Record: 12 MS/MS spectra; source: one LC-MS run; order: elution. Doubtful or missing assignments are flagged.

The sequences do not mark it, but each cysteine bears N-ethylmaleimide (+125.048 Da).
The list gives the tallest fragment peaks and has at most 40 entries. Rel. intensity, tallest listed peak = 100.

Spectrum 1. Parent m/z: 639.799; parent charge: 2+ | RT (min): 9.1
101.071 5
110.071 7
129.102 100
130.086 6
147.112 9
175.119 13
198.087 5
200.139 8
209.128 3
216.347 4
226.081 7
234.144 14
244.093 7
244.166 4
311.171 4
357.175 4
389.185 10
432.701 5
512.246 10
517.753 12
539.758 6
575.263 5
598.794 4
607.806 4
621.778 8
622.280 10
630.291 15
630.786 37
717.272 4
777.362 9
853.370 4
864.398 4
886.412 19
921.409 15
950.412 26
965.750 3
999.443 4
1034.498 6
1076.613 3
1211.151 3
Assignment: QDLGSHQSYSR via the M+1 peak (confidence 99%)
Formula: C52H80N18O20; Source protein: CD34 antigen (Predicted) (Cd34, A0A0G2K983); Organism: Rattus norvegicus; Neutral mass: 1277.583 Da (M+1 peak)
Interpreted peaks:
101.071 5 a1
110.071 7 imm H
129.102 100 n/a
130.086 6 n/a
147.112 9 n/a
175.119 13 y1
198.087 5 n/a
200.139 8 n/a
209.128 3 n/a
216.347 4 n/a
226.081 7 b2-H2O
234.144 14 n/a
244.093 7 b2
244.166 4 n/a
311.171 4 n/a
357.175 4 b3
389.185 10 y6 2+
432.701 5 y7 2+
512.246 10 y4
517.753 12 y9 2+
539.758 6 n/a
575.263 5 y10 2+
598.794 4 n/a
607.806 4 n/a
621.778 8 n/a
622.280 10 n/a
630.291 15 precursor-H2O 2+
630.786 37 precursor-NH3 2+
717.272 4 n/a
777.362 9 y6
853.370 4 b8
864.398 4 y7
886.412 19 n/a
921.409 15 y8
950.412 26 n/a
965.750 3 n/a
999.443 4 n/a
1034.498 6 y9
1076.613 3 n/a
1211.151 3 n/a

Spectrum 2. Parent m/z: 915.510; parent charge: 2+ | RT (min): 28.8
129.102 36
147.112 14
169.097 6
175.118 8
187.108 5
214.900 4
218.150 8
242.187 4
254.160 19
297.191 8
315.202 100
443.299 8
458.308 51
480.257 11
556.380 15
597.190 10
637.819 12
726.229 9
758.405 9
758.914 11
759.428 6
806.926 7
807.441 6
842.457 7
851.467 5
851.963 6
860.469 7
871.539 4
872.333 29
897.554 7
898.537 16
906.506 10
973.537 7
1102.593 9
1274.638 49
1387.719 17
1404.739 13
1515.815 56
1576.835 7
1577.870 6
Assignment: PRPEPSPVIEGDLKPAK (confidence 99%)
Formula: C82H136N22O25; Source protein: NADH dehydrogenase [ubiquinone] 1 alpha subcomplex subunit 8 (Ndufa8, F7EXQ7); Organism: Rattus norvegicus; Neutral mass: 1829.005 Da
Interpreted peaks:
129.102 36 y1-H2O
147.112 14 y1
169.097 6 internal-PA
175.118 8 n/a
187.108 5 n/a
214.900 4 n/a
218.150 8 y2
242.187 4 internal-LK
254.160 19 b2
297.191 8 y3-H2O
315.202 100 y3
443.299 8 y4
458.308 51 n/a
480.257 11 b4
556.380 15 y5
597.190 10 n/a
637.819 12 b12 2+
726.229 9 n/a
758.405 9 b14 2+
758.914 11 n/a
759.428 6 n/a
806.926 7 b15 2+
807.441 6 n/a
842.457 7 b16 2+
851.467 5 n/a
851.963 6 n/a
860.469 7 b8
871.539 4 n/a
872.333 29 n/a
897.554 7 n/a
898.537 16 n/a
906.506 10 precursor-H2O 2+
973.537 7 b9
1102.593 9 b10
1274.638 49 b12
1387.719 17 b13
1404.739 13 n/a
1515.815 56 b14
1576.835 7 y15
1577.870 6 n/a

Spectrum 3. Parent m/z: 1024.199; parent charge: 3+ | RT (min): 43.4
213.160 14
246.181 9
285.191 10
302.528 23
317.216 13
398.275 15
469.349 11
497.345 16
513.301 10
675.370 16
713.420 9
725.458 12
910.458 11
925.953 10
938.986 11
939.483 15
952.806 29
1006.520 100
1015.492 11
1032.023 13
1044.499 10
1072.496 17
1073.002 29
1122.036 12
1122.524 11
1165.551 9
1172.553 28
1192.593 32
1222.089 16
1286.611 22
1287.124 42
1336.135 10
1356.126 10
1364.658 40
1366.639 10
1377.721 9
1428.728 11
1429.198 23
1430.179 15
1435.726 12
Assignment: VIKGVEVTVGHEQEEGGKWPYAGTAEAVK via the M+2 peak (confidence 99%)
Formula: C137H214N36O44; Neutral mass: 3069.575 Da (M+2 peak)
Interpreted peaks:
213.160 14 b2
246.181 9 y2
285.191 10 internal-KGV
302.528 23 n/a
317.216 13 y3
398.275 15 b4
469.349 11 a5
497.345 16 b5
513.301 10 n/a
675.370 16 y7
713.420 9 n/a
725.458 12 b7
910.458 11 n/a
925.953 10 n/a
938.986 11 b18 2+
939.483 15 b18 2+ iso1
952.806 29 y27 3+
1006.520 100 y10
1015.492 11 n/a
1032.023 13 b19 2+
1044.499 10 n/a
1072.496 17 y20 2+
1073.002 29 y20 2+ iso1
1122.036 12 y21 2+
1122.524 11 n/a
1165.551 9 n/a
1172.553 28 y22 2+
1192.593 32 y11
1222.089 16 y23 2+
1286.611 22 y24 2+
1287.124 42 y24 2+ iso1
1336.135 10 y25 2+
1356.126 10 y26-NH3 2+
1364.658 40 y26 2+
1366.639 10 n/a
1377.721 9 y13
1428.728 11 y27 2+
1429.198 23 n/a
1430.179 15 n/a
1435.726 12 n/a

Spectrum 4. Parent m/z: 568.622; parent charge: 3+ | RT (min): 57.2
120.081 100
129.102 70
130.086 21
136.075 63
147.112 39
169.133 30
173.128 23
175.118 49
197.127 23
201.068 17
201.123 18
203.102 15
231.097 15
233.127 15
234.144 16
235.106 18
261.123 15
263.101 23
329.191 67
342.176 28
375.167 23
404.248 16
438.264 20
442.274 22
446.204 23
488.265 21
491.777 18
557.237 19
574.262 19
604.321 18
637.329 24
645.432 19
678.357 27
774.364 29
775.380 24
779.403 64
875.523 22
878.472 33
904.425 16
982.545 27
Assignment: VNQIGSVTESIQACK via the M+2 peak (confidence 65%) or VNQIGSVTESLQACK via the M+2 peak (confidence 25%)
Neutral mass: 1702.844 Da (M+2 peak)
Interpreted peaks for the leading candidate:
120.081 100 n/a
129.102 70 y1-H2O
130.086 21 y1-NH3
136.075 63 n/a
147.112 39 y1
169.133 30 n/a
173.128 23 n/a
175.118 49 n/a
197.127 23 n/a
201.068 17 n/a
201.123 18 n/a
203.102 15 n/a
231.097 15 n/a
233.127 15 n/a
234.144 16 n/a
235.106 18 n/a
261.123 15 n/a
263.101 23 n/a
329.191 67 n/a
342.176 28 b3
375.167 23 y2
404.248 16 n/a
438.264 20 n/a
442.274 22 n/a
446.204 23 y3
488.265 21 n/a
491.777 18 n/a
557.237 19 y4-NH3
574.262 19 y4
604.321 18 n/a
637.329 24 n/a
645.432 19 n/a
678.357 27 n/a
774.364 29 n/a
775.380 24 n/a
779.403 64 n/a
875.523 22 n/a
878.472 33 n/a
904.425 16 n/a
982.545 27 n/a

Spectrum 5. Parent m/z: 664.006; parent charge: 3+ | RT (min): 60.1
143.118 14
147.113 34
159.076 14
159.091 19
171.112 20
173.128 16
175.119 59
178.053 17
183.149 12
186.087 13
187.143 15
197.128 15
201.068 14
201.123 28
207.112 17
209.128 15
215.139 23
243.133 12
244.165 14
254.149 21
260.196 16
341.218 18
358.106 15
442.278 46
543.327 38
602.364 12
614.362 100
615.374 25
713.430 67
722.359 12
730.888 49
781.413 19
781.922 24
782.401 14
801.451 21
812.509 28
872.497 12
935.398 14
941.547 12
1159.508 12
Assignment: ASTSGTEVSDLEVVATPVAR via the M+1 peak (confidence 90%)
Formula: C83H141N23O33; Source protein: Mitochondrial ribosomal protein S30 (Mrps30, A0A8I6AUY4); Organism: Rattus norvegicus; Neutral mass: 1988.996 Da (M+1 peak)
Interpreted peaks:
143.118 14 internal-VA-CO
147.113 34 n/a
159.076 14 b2
159.091 19 n/a
171.112 20 internal-VA
173.128 16 n/a
175.119 59 y1
178.053 17 n/a
183.149 12 n/a
186.087 13 n/a
187.143 15 n/a
197.128 15 internal-PV
201.068 14 n/a
201.123 28 n/a
207.112 17 n/a
209.128 15 n/a
215.139 23 internal-LE-CO
243.133 12 internal-LE
244.165 14 n/a
254.149 21 n/a
260.196 16 n/a
341.218 18 n/a
358.106 15 n/a
442.278 46 y4
543.327 38 y5
602.364 12 n/a
614.362 100 y6
615.374 25 n/a
713.430 67 y7
722.359 12 n/a
730.888 49 n/a
781.413 19 n/a
781.922 24 n/a
782.401 14 n/a
801.451 21 n/a
812.509 28 y8
872.497 12 n/a
935.398 14 b10
941.547 12 y9
1159.508 12 b12-H2O

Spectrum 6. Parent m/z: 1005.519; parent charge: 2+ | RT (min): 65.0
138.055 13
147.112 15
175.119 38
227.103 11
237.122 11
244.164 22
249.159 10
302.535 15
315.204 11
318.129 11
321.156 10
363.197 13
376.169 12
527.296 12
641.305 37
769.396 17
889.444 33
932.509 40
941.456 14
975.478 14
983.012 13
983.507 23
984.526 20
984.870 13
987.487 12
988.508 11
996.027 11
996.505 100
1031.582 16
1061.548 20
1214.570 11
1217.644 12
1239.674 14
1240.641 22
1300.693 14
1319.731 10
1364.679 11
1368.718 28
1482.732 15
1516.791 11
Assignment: RAVAENQPFLIEAMTYR via the M+1 peak (confidence 85%)
Formula: C89H141N25O26S; Source protein: 2-oxoisovalerate dehydrogenase subunit alpha, mitochondrial (Bckdha, P11960); Organism: Rattus norvegicus; Neutral mass: 2009.023 Da (M+1 peak)
Interpreted peaks:
138.055 13 n/a
147.112 15 n/a
175.119 38 y1
227.103 11 n/a
237.122 11 n/a
244.164 22 n/a
249.159 10 n/a
302.535 15 n/a
315.204 11 n/a
318.129 11 n/a
321.156 10 y2-NH3
363.197 13 n/a
376.169 12 n/a
527.296 12 b5
641.305 37 y5
769.396 17 b7
889.444 33 n/a
932.509 40 n/a
941.456 14 n/a
975.478 14 n/a
983.012 13 n/a
983.507 23 n/a
984.526 20 n/a
984.870 13 n/a
987.487 12 n/a
988.508 11 n/a
996.027 11 precursor-H2O 2+
996.505 100 y8
1031.582 16 n/a
1061.548 20 n/a
1214.570 11 n/a
1217.644 12 n/a
1239.674 14 b11
1240.641 22 y10
1300.693 14 n/a
1319.731 10 n/a
1364.679 11 n/a
1368.718 28 b12
1482.732 15 y12
1516.791 11 n/a

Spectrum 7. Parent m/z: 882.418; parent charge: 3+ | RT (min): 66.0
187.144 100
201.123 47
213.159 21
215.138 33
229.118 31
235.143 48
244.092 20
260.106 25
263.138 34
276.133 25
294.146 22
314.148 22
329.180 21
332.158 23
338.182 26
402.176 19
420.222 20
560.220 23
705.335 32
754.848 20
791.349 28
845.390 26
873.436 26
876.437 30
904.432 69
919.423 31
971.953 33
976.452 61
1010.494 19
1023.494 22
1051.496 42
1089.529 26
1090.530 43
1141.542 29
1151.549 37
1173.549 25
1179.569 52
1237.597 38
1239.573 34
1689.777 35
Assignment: AGMAAIADPHN[Deamidated]QLDPNSMYQELQK via the M+2 peak (confidence 20%) or AGMAAIADPHNQLDPNSMYQELQK via the M+3 peak (confidence 15%) or AGMAAIADPHNQ[Deamidated]LDPNSMYQELQK via the M+2 peak (confidence 5%)
Neutral mass: 2644.232 Da (M+2 peak)
Interpreted peaks for the leading candidate:
187.144 100 n/a
201.123 47 n/a
213.159 21 n/a
215.138 33 n/a
229.118 31 n/a
235.143 48 n/a
244.092 20 n/a
260.106 25 b3
263.138 34 n/a
276.133 25 n/a
294.146 22 n/a
314.148 22 n/a
329.180 21 n/a
332.158 23 n/a
338.182 26 n/a
402.176 19 b5
420.222 20 n/a
560.220 23 n/a
705.335 32 n/a
754.848 20 n/a
791.349 28 n/a
845.390 26 n/a
873.436 26 n/a
876.437 30 n/a
904.432 69 n/a
919.423 31 n/a
971.953 33 y16 2+
976.452 61 n/a
1010.494 19 n/a
1023.494 22 n/a
1051.496 42 n/a
1089.529 26 n/a
1090.530 43 n/a
1141.542 29 n/a
1151.549 37 n/a
1173.549 25 n/a
1179.569 52 n/a
1237.597 38 y10
1239.573 34 n/a
1689.777 35 n/a

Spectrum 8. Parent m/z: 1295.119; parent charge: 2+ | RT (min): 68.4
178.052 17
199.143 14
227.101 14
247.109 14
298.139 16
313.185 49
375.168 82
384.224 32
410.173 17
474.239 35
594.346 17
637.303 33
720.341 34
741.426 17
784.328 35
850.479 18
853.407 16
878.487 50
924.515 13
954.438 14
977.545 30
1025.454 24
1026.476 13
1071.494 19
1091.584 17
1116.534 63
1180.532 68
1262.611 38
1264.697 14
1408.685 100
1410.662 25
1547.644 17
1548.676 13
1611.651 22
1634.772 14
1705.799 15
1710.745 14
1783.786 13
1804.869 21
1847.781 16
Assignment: VVNAPIFHVNSDDPEAVM[Oxidation]YVCK via the M+1 peak (confidence 99%)
Formula: C115H174N28O36S2; Source protein: 2-oxoglutarate dehydrogenase complex component E1 (Ogdh, Q5XI78); Organism: Rattus norvegicus; Neutral mass: 2588.223 Da (M+1 peak)
Interpreted peaks:
178.052 17 n/a
199.143 14 b2
227.101 14 internal-PE
247.109 14 internal-VM[Oxidation]
298.139 16 internal-PEA
313.185 49 b3
375.168 82 y2
384.224 32 b4
410.173 17 internal-VM[Oxidation]Y
474.239 35 y3
594.346 17 b6
637.303 33 y4
720.341 34 n/a
741.426 17 b7
784.328 35 y5
850.479 18 n/a
853.407 16 b16 2+
878.487 50 b8
924.515 13 n/a
954.438 14 y7
977.545 30 b9
1025.454 24 n/a
1026.476 13 n/a
1071.494 19 n/a
1091.584 17 b10
1116.534 63 y9-CH4SO
1180.532 68 y9
1262.611 38 precursor-CH4SO 2+
1264.697 14 n/a
1408.685 100 b13
1410.662 25 n/a
1547.644 17 n/a
1548.676 13 n/a
1611.651 22 y13
1634.772 14 b15
1705.799 15 b16
1710.745 14 y14
1783.786 13 y15-CH4SO
1804.869 21 b17
1847.781 16 y15

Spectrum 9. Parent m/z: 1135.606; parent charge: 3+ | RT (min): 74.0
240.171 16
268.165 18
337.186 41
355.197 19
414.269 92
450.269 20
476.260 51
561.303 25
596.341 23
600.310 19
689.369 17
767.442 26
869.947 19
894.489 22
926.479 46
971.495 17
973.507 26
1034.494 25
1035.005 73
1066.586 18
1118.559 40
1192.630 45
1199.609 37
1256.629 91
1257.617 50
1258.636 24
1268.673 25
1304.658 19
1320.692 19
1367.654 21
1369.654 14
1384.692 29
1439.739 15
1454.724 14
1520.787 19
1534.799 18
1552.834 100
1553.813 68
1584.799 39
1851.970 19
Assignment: GSLGATGELKGPSIGGGLPGISIQGPEGNLQM[Oxidation]PGIK via the M+1 peak (confidence 90%)
Formula: C147H247N41O49S; Source protein: AHNAK nucleoprotein (Ahnak, A0ABK0LFP9); Organism: Rattus norvegicus; Neutral mass: 3403.796 Da (M+1 peak)
Interpreted peaks:
240.171 16 n/a
268.165 18 internal-GLP
337.186 41 n/a
355.197 19 internal-GPSI
414.269 92 y4
450.269 20 n/a
476.260 51 n/a
561.303 25 y5
596.341 23 internal-PGISIQ
600.310 19 y11 2+
689.369 17 y6
767.442 26 n/a
869.947 19 n/a
894.489 22 y18-CH4SO 2+
926.479 46 y18 2+
971.495 17 n/a
973.507 26 y9
1034.494 25 n/a
1035.005 73 n/a
1066.586 18 n/a
1118.559 40 n/a
1192.630 45 y12-CH4SO
1199.609 37 y11
1256.629 91 y12
1257.617 50 n/a
1258.636 24 n/a
1268.673 25 b14
1304.658 19 n/a
1320.692 19 y13-CH4SO
1367.654 21 y13-NH3
1369.654 14 n/a
1384.692 29 y13
1439.739 15 b17
1454.724 14 n/a
1520.787 19 n/a
1534.799 18 b18-H2O
1552.834 100 b18
1553.813 68 n/a
1584.799 39 y15
1851.970 19 y18

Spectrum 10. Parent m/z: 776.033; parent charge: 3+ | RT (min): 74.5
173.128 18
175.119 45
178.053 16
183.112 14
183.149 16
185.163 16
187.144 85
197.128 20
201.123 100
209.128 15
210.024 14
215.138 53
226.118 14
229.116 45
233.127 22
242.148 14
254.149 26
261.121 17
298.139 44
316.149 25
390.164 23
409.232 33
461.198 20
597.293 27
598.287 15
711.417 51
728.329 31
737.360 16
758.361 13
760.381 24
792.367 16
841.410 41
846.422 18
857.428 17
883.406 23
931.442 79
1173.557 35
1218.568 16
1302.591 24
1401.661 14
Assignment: DLSFPYEAVEGCKQESALGR via the M+2 peak (confidence 90%)
Formula: C101H154N26O35S; Source protein: A-kinase anchor protein 1, mitochondrial (Akap1, O88884); Organism: Rattus norvegicus; Neutral mass: 2325.077 Da (M+2 peak)
Interpreted peaks:
173.128 18 n/a
175.119 45 y1
178.053 16 n/a
183.112 14 n/a
183.149 16 n/a
185.163 16 n/a
187.144 85 n/a
197.128 20 n/a
201.123 100 a2
209.128 15 n/a
210.024 14 n/a
215.138 53 n/a
226.118 14 n/a
229.116 45 b2
233.127 22 n/a
242.148 14 internal-ALG
254.149 26 n/a
261.121 17 n/a
298.139 44 b3-H2O
316.149 25 b3
390.164 23 internal-PYE
409.232 33 n/a
461.198 20 internal-PYEA
597.293 27 n/a
598.287 15 n/a
711.417 51 n/a
728.329 31 y13-NH3 2+
737.360 16 n/a
758.361 13 n/a
760.381 24 y7
792.367 16 y14-H2O 2+
841.410 41 n/a
846.422 18 n/a
857.428 17 n/a
883.406 23 n/a
931.442 79 y16 2+
1173.557 35 y10
1218.568 16 n/a
1302.591 24 y11
1401.661 14 y12

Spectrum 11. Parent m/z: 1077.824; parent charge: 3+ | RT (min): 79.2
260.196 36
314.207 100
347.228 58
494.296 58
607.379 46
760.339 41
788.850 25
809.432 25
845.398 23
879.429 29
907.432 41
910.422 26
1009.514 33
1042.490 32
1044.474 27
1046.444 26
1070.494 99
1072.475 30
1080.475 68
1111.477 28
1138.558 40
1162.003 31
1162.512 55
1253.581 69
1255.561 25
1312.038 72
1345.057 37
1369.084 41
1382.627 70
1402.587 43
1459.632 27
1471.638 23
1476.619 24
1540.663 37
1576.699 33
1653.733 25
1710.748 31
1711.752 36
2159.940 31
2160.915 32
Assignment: TLVLDCHYPEDEIGHEDEAESDIFSIK via the M+2 peak (confidence 99%)
Formula: C141H209N33O52S; Source protein: Complement component 1 Q subcomponent-binding protein, mitochondrial (C1qbp, O35796); Organism: Rattus norvegicus; Neutral mass: 3230.450 Da (M+2 peak)
Interpreted peaks:
260.196 36 y2
314.207 100 b3
347.228 58 y3
494.296 58 y4
607.379 46 y5
760.339 41 y13 2+
788.850 25 y14 2+
809.432 25 y7
845.398 23 y15 2+
879.429 29 a7
907.432 41 b7
910.422 26 n/a
1009.514 33 y9
1042.490 32 a8
1044.474 27 n/a
1046.444 26 b17 2+
1070.494 99 b8
1072.475 30 n/a
1080.475 68 y19 2+
1111.477 28 n/a
1138.558 40 y10
1162.003 31 y20 2+
1162.512 55 y20 2+ iso1
1253.581 69 y11
1255.561 25 n/a
1312.038 72 b22 2+
1345.057 37 n/a
1369.084 41 n/a
1382.627 70 y12
1402.587 43 n/a
1459.632 27 n/a
1471.638 23 n/a
1476.619 24 b25-H2O 2+
1540.663 37 b12
1576.699 33 y14
1653.733 25 b13
1710.748 31 b14
1711.752 36 b14 iso1
2159.940 31 y19
2160.915 32 n/a

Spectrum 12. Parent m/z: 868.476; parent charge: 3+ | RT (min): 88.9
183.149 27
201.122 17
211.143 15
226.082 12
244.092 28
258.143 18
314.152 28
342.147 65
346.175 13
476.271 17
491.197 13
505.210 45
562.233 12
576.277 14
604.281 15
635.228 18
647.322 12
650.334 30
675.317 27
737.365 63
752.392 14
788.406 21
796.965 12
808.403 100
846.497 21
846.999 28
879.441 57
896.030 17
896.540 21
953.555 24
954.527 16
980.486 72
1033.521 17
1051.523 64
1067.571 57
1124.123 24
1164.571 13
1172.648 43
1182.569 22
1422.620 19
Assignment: SGLPLCDVVINLAGENILNPLRR via the M+2 peak (confidence 90%)
Formula: C114H193N33O34S; Neutral mass: 2602.406 Da (M+2 peak)
Interpreted peaks:
183.149 27 n/a
201.122 17 n/a
211.143 15 n/a
226.082 12 n/a
244.092 28 n/a
258.143 18 b3
314.152 28 n/a
342.147 65 n/a
346.175 13 n/a
476.271 17 n/a
491.197 13 n/a
505.210 45 n/a
562.233 12 n/a
576.277 14 n/a
604.281 15 n/a
635.228 18 n/a
647.322 12 n/a
650.334 30 n/a
675.317 27 n/a
737.365 63 n/a
752.392 14 n/a
788.406 21 n/a
796.965 12 y14 2+
808.403 100 n/a
846.497 21 y15 2+
846.999 28 y15 2+ iso1
879.441 57 n/a
896.030 17 y16 2+
896.540 21 n/a
953.555 24 y17 2+
954.527 16 n/a
980.486 72 n/a
1033.521 17 n/a
1051.523 64 n/a
1067.571 57 y18 2+
1124.123 24 y19 2+
1164.571 13 n/a
1172.648 43 y20 2+
1182.569 22 n/a
1422.620 19 n/a

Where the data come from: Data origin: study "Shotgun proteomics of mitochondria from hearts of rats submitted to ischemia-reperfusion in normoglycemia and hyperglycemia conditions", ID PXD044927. This sample is of Rattus norvegicus origin. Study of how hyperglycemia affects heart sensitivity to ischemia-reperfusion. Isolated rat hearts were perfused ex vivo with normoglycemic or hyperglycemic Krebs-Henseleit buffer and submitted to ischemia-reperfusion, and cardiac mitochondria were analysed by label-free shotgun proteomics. Sample details: material: cardiac mitochondria; treatment: ex vivo ischemia-reperfusion; medium: hyperglycemic Krebs-Henseleit buffer. The peptides come from proteins digested with trypsin. Spectrometer: Q Exactive HF.